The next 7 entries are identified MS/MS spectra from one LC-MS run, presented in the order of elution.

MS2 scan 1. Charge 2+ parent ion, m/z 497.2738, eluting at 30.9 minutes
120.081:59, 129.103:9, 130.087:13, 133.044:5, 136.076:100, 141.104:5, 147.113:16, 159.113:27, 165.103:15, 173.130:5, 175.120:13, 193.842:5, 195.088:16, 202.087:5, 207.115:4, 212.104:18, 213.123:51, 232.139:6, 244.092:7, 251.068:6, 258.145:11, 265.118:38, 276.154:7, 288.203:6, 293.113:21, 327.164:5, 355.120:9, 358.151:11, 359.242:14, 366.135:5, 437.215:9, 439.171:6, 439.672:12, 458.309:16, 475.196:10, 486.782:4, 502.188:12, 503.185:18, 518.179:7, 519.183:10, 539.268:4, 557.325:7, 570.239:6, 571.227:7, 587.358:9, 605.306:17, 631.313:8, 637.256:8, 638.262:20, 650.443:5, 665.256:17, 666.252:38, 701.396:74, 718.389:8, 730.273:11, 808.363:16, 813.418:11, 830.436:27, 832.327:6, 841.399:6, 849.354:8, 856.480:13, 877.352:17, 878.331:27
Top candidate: HGELPALEK
Probability correct: 90%
Could also be: -
Protein match: 3-hydroxyisobutyrate dehydrogenase (AO090023000518, Q2UHA9)
Taxon: Aspergillus oryzae
Precursor neutral mass: 992.533 Da
Marked peaks: y1-H2O+ 129.103, y1-NH3+ 130.087, y1+ 147.113, b2+ 195.088, y2-H2O+ 258.145, y2+ 276.154, b4+ 437.215, y5+ 557.325, b6+ 605.306, b7+ 718.389, y8+ 856.480
Probably co-isolated: YENEVALR/2 at m/z 497.25, with y1+ 175.120, y2+ 288.203, b2+ 293.113, y3+ 359.242, y4+ 458.309, y6+ 701.396, y7+ 830.436

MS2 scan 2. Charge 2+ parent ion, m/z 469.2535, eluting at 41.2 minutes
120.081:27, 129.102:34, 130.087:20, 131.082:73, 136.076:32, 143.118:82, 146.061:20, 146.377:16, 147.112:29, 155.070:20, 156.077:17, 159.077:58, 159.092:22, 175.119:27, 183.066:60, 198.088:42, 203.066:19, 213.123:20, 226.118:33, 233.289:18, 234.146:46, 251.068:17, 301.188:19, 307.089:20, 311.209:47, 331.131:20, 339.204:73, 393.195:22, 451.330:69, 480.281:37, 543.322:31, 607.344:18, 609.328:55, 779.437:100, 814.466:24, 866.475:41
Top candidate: ASGLEFVSK
Probability correct: 99%
Could also be: -
Protein match: Endonuclease (AO090011000825, Q2TZJ8)
Taxon: Aspergillus oryzae
Precursor neutral mass: 936.492 Da
Marked peaks: immonium F 120.081, y1-H2O+ 129.102, y1-NH3+ 130.087, a2+ 131.082, y1+ 147.112, b2+ 159.077, b3-H2O+ 198.088, y2+ 234.146, y4+ 480.281, y5+ 609.328, y7+ 779.437, y8+ 866.475

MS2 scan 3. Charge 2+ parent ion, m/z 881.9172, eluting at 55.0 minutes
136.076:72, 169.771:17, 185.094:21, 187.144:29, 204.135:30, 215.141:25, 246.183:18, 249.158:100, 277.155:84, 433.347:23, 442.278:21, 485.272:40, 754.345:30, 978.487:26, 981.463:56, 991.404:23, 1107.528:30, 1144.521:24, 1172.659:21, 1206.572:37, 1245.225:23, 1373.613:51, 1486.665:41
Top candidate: LYINDYNLDSANYGK
Probability correct: 90%
Could also be: -
Protein match: Endo-1,4-beta-xylanase F3 (xynF3, Q96VB6)
Taxon: Aspergillus oryzae
Precursor neutral mass: 1761.820 Da
Marked peaks: immonium Y 136.076, y2+ 204.135, a2+ 249.158, b2+ 277.155, y7+ 754.345, y9+ 981.463, y10+ 1144.521, y12+ 1373.613, y13+ 1486.665

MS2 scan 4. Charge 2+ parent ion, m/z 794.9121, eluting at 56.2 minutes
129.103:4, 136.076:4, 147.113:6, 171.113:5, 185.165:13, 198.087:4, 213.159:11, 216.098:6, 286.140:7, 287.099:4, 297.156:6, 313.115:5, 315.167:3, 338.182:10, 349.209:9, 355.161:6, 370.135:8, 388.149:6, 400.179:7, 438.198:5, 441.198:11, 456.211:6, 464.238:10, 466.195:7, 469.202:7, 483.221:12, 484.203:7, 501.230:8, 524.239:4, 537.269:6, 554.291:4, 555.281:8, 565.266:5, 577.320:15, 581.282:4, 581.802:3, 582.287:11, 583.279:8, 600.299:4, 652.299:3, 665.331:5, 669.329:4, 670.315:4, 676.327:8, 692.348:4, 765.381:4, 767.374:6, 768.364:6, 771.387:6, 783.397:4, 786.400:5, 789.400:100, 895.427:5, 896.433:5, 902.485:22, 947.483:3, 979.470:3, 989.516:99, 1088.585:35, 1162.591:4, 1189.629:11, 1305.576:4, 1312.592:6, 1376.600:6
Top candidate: GLNSLDSLEDSLPTK
Probability correct: 85%
Could also be: -
Protein match: Uncharacterized protein (KIW84_060908, A0A9D5A4F9)
Taxon: Pisum sativum
Precursor neutral mass: 1587.810 Da
Marked peaks: y1-H2O+ 129.103, y1+ 147.113, b2+ 171.113, internal LNS-H2O 297.156, internal LNS 315.167, b4-NH3+ 355.161, b6-H2O+ 582.287, b6-NH3+ 583.279, b6+ 600.299, y7-H2O+ 771.387, parent-NH3++ 786.400, y7+ 789.400, y8+ 902.485, y9+ 989.516

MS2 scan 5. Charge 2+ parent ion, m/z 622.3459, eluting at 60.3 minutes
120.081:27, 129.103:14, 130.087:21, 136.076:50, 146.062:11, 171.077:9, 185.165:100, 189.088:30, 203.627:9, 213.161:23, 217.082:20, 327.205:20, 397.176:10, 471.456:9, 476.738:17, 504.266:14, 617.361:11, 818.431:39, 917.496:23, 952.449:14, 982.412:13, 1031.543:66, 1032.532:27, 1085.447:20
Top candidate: VINVNSILEDK
Probability correct: 99%
Could also be: -
Protein match: Glycine cleavage system H protein (AO090001000337, Q2UNJ7)
Taxon: Aspergillus oryzae
Precursor neutral mass: 1242.677 Da
Marked peaks: y1-H2O+ 129.103, y1-NH3+ 130.087, a2+ 185.165, b2+ 213.161, b3+ 327.205, y4+ 504.266, y5+ 617.361, y7+ 818.431, y8+ 917.496, y9+ 1031.543

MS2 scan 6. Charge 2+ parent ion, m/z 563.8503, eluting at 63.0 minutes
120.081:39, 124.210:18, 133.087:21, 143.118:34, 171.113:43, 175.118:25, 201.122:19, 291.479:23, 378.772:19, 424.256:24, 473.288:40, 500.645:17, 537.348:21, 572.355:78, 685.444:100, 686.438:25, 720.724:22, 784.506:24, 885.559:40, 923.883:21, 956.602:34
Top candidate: GIATVLVAAGVR
Probability correct: 99%
Could also be: -
Protein match: DNA, SC020 (AO090020000513, Q2U432)
Taxon: Aspergillus oryzae
Precursor neutral mass: 1125.686 Da
Marked peaks: a2+ 143.118, b2+ 171.113, y1+ 175.118, b5-H2O+ 424.256, y5+ 473.288, b6-H2O+ 537.348, y6+ 572.355, y7+ 685.444, y8+ 784.506, y9+ 885.559, y10+ 956.602

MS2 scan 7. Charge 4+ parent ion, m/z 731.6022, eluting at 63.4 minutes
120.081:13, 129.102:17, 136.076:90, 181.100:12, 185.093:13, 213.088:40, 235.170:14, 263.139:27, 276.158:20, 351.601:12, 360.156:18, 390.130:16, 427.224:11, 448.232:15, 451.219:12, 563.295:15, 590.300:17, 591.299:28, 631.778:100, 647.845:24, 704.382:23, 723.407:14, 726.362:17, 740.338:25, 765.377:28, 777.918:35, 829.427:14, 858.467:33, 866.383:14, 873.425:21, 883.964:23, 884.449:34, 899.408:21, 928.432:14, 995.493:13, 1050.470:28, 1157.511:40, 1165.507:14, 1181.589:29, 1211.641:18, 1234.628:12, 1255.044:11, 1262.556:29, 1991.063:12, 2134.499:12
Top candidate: YQRPGYYNDPDFLIADHPGLSLDEK
Probability correct: 90%
Could also be: -
Protein match: Probable alpha-galactosidase A (aglA, Q2UT06)
Taxon: Aspergillus oryzae
Precursor neutral mass: 2922.380 Da
Marked peaks: immonium F 120.081, y1-H2O+ 129.102, immonium Y 136.076, y2+ 276.158, internal PDF 360.156, b3+ 448.232, y5+ 591.299, y12++ 647.845, y6+ 704.382, b6+ 765.377, y14++ 777.918, y8+ 858.467, y16++ 883.964, b7+ 928.432, b9+ 1157.511, y11+ 1181.589

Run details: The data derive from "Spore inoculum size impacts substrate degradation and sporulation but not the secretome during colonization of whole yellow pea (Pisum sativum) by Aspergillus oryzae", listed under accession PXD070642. The study covers Lathyrus oleraceus and Aspergillus oryzae RIB40. Recorded for this sample: material: aqueous extract of colonized pea; time: 7 days; medium: whole yellow pea (solid-state fermentation). Protein digestion was performed with trypsin. The instrument in this experiment was Orbitrap Exploris 480.